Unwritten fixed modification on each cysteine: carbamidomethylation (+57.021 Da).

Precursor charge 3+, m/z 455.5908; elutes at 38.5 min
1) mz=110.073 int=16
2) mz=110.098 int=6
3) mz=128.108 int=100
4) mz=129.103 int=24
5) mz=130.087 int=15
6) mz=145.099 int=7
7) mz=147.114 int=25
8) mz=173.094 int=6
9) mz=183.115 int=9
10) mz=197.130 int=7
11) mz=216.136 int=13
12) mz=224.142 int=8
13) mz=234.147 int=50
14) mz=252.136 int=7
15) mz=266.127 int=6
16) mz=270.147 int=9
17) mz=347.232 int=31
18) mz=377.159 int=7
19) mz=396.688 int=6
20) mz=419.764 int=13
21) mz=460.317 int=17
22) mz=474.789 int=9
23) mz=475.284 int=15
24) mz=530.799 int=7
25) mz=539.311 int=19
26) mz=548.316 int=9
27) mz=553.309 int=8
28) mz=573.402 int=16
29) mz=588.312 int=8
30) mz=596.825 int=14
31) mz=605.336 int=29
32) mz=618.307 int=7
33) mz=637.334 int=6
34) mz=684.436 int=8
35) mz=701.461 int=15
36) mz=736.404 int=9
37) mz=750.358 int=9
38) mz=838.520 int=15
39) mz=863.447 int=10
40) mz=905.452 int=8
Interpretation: (ac)-LNEQHQLILSK
Estimated probability: 99%
Formula: C60H101N17O19
Error: +3.4 ppm
Share of listed intensity explained: 81%
Bond coverage: 9 of 10
Observed mass: 1363.751 Da
Ion assignments: a1 = 128.11 | y2 = 234.15 | y3 = 347.23 | y10 2+ = 605.34 | y1 = 147.11 | y1-H2O = 129.10 | y9-H2O 2+ = 539.31 | y4 = 460.32 | y5 = 573.40 | immonium H = 110.07 | y8-NH3 2+ = 475.28 | y7 = 838.52 | y1-NH3 = 130.09 | y6 = 701.46 | y10-NH3 2+ = 596.83 | y7 2+ = 419.76 | y2-H2O = 216.14 | b2 = 270.15 | y8-H2O 2+ = 474.79 | y9 2+ = 548.32 | y6-NH3 = 684.44 | b7 = 905.45 | b2-H2O = 252.14 | internal QH = 266.13 | b6 2+ = 396.69

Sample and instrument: Source organism: Homo sapiens. The digestion used trypsin. Ion dissociation was performed by HCD.